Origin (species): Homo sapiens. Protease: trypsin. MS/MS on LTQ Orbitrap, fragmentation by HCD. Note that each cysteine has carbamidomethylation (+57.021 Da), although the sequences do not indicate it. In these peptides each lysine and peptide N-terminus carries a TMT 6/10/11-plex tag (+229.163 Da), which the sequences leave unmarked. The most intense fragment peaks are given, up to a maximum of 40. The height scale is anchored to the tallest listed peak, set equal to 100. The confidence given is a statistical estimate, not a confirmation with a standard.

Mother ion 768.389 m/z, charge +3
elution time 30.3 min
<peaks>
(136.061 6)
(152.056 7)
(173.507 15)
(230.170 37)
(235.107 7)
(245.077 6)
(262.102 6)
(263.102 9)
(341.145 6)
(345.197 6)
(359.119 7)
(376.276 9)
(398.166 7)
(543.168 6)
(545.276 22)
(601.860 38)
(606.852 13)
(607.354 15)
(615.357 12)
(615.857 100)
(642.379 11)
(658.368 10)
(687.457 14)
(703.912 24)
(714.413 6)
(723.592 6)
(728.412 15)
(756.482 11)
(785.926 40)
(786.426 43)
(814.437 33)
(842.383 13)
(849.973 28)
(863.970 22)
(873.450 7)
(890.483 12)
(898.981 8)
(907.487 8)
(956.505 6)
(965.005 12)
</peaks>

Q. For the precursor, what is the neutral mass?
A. A neutral mass of 2302.145 Da follows from (m/z − 1.00728) × 3.

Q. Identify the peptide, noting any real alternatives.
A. DAELQSKPQDGVSNNNE
Certainty: firm

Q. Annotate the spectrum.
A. 615.857 b7²⁺, 786.426 b10²⁺+i, 785.926 b10²⁺, 230.170 tag ion, 814.437 b11²⁺, 545.276 b3, 863.970 b12²⁺, 728.412 b9²⁺, 607.354 b7-H2O²⁺+i, 606.852 b7-H2O²⁺, 907.487 b13²⁺, 898.981 b13-NH3²⁺, 873.450 b6, 359.119 y3-NH3, 398.166 internal PQDG, 245.077 y2-NH3, 345.197 b1, 262.102 y2, 341.145 internal PQD

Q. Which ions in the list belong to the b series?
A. b1, b3, b6, b7, b9, b10, b11, b12 and b13.